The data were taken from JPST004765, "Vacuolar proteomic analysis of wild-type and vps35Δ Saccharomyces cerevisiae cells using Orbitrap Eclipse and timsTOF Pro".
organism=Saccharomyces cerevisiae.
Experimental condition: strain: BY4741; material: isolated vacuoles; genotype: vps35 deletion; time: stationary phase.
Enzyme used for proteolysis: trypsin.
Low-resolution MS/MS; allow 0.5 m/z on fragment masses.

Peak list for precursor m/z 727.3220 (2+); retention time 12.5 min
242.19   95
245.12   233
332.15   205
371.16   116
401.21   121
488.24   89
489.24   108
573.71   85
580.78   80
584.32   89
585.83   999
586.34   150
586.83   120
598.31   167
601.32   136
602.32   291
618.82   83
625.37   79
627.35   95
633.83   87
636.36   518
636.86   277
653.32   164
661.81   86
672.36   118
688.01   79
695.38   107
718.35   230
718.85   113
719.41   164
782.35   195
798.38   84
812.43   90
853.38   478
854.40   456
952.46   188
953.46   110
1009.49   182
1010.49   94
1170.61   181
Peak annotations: 653.32 is y_5, 782.35 is y_6 +E, 853.38 is y_7 +A, 952.46 is y_8 +V, 1009.49 is y_9 +G, 627.35 is y_11 2+ +DE, 601.32 is b_6, 672.36 is b_7 +A, 245.12 is y_2-NH3, 636.36 is y_5-NH3, 718.35 is p-H2O 2+, 953.46 is y_8 iso1, 1010.49 is y_9 iso1
Match: ISDEGVAEDEFDK, 99%
Modified residues: none
Chemical formula: C61H92N14O27
Matched intensity: 37%
Cleavages seen: 6 of 12
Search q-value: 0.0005
Residues whose order the peaks leave open: I1-S2, D3-E4, D9-K13